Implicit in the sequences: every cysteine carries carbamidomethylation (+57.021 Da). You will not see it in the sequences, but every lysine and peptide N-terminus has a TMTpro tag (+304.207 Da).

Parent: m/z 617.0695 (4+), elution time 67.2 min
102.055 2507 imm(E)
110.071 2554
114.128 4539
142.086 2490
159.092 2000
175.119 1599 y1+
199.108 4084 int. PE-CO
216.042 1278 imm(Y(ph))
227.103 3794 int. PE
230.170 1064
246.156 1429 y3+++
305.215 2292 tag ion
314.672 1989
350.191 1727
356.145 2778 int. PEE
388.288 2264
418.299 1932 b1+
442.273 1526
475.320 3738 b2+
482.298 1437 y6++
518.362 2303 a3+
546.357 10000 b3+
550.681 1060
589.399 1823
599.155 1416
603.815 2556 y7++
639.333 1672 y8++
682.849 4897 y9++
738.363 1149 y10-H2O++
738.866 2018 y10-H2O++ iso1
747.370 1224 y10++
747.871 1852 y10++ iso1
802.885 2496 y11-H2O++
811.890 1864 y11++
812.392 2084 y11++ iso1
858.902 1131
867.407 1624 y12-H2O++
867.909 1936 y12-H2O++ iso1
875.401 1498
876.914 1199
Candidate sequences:
1) LGAAPEEESAY(ph)VAGEKR: 99%
Modifications: phosphorylation on Y11
Chemical formula: C92[13C]14H172N23[15N]4O37P
Calculated monoisotopic mass: 2464.2496 Da
Error: -0.3 ppm
Matched intensity: 70%
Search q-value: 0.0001
Observed mass: 2464.249 Da
Stretches of unproven order: A4-E6, V12-G14, E15-K16

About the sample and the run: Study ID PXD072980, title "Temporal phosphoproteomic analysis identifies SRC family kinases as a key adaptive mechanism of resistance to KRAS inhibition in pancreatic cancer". Taxonomy: Homo sapiens. Sample conditions: strain: Panc 04.03; material: pancreatic cancer cells. Proteins were digested with trypsin. The instrument in this experiment was Orbitrap Exploris 480; ions were fragmented by HCD.